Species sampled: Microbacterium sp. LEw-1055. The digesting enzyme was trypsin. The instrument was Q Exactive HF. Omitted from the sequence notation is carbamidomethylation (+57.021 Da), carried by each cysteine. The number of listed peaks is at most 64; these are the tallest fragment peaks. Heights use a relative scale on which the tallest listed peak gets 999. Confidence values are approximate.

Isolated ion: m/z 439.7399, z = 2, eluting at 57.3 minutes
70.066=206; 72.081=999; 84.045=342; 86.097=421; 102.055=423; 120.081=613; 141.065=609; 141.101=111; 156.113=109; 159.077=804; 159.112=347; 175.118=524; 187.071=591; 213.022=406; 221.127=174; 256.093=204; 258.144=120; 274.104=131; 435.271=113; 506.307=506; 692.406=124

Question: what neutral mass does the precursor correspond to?
Subtract 1.00728 from the m/z and multiply the result by 2: 877.465 Da.

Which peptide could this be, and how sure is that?
GESVAFLR
Assignment confidence: high
Alternative assignments: none found

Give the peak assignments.
72.081 is V immonium, 84.045 is E-H2O immonium, 86.097 is L/I immonium, 102.055 is E immonium, 120.081 is F immonium, 159.077 is a2, 175.118 is y1, 187.071 is b2, 256.093 is b3-H2O, 258.144 is internal SVA, 274.104 is b3, 435.271 is y3, 506.307 is y4, 692.406 is y6

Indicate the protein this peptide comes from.
UDP-glucose 6-dehydrogenase (MTE01_00740, A0A4Y3QGQ7, Microbacterium testaceum), residues 285 to 292; the same sequence is also encoded elsewhere (other genes: 3).